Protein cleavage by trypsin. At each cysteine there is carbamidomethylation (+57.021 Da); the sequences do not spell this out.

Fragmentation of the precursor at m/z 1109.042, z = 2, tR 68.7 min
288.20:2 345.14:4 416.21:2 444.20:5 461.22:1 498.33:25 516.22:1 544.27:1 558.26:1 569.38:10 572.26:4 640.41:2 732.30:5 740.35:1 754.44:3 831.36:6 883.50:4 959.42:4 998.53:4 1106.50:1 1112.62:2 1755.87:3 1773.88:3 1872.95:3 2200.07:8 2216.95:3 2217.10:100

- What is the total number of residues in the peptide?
  It contains 20 residues.

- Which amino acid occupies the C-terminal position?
  Arginine, R.

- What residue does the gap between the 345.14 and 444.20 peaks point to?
  The peaks are 99.06 apart, matching valine (V) with residue mass 99.07.

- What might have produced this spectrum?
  {"ADSAVQCVQFLDENAAPIIR": 0.99}

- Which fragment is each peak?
  288.20 -> y2 | 345.14 -> b4 | 416.21 -> a5 | 444.20 -> b5 | 498.33 -> y4 | 516.22 -> int QCVQ | 544.27 -> a6 | 569.38 -> y5 | 572.26 -> b6 | 640.41 -> y6 | 732.30 -> b7 | 754.44 -> y7 | 831.36 -> b8 | 883.50 -> y8 | 959.42 -> b9 | 998.53 -> y9 | 1106.50 -> b10 | 1755.87 -> y15-18 | 1773.88 -> y15 | 1872.95 -> y16

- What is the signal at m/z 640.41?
  m/z 640.41 is identified as y6, representing the last 6 residues (AAPIIR), charge 1+.

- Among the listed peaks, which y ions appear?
  y2, y4, y5, y6, y7, y8, y9, y15 and y16.

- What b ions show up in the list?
  b4, b5, b6, b7, b8, b9 and b10.

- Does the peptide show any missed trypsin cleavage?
  Zero.